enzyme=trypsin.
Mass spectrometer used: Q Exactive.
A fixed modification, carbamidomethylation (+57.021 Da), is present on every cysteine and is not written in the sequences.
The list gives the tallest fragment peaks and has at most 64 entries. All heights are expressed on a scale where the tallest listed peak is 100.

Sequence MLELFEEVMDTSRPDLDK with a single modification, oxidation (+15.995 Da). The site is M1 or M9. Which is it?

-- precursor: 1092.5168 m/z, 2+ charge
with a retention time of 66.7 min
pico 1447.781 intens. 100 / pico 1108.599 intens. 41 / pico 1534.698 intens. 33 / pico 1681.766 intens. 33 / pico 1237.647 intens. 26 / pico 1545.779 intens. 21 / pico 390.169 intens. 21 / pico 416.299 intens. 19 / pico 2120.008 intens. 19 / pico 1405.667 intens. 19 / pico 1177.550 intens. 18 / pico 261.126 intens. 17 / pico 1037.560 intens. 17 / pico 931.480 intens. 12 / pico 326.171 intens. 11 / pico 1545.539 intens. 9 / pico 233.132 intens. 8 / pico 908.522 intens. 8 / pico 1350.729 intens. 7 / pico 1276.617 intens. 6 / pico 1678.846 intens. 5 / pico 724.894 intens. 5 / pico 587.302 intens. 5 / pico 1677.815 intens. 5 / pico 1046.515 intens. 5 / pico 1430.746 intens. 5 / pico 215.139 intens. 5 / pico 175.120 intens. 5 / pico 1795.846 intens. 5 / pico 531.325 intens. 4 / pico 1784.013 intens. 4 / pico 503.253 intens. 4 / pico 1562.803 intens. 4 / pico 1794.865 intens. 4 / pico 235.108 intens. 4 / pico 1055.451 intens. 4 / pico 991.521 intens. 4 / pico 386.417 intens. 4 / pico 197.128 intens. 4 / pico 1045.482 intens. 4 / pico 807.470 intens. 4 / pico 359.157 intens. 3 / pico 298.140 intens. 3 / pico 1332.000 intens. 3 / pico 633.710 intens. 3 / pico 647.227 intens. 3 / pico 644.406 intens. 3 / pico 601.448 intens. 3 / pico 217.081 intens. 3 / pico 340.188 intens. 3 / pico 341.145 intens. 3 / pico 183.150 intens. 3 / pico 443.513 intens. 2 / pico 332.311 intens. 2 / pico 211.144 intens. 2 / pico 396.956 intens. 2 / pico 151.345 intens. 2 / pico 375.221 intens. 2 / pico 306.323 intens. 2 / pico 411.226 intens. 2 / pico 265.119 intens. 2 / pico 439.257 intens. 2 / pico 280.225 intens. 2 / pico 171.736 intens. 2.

The ion evidence from b3 at 390.169, y13 at 1534.698 and y14 at 1681.766 matches a modified M1 and not a modification on M9. M1 is the modified position, so the peptide reads M[Oxidation]LELFEEVMDTSRPDLDK.

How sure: very high
Assigned peaks: 1534.698: y13, 1681.766: y14, 390.169: b3, 1405.667: y12, 1177.550: y10, 261.126: b2, 931.480: y8, 326.171: b3-CH4SO, 233.132: a2, 1276.617: y11, 587.302: y5, 1046.515: y9, 503.253: b4, 1794.865: y15, 197.128: b2-CH4SO, 375.221: y3, 439.257: b4-CH4SO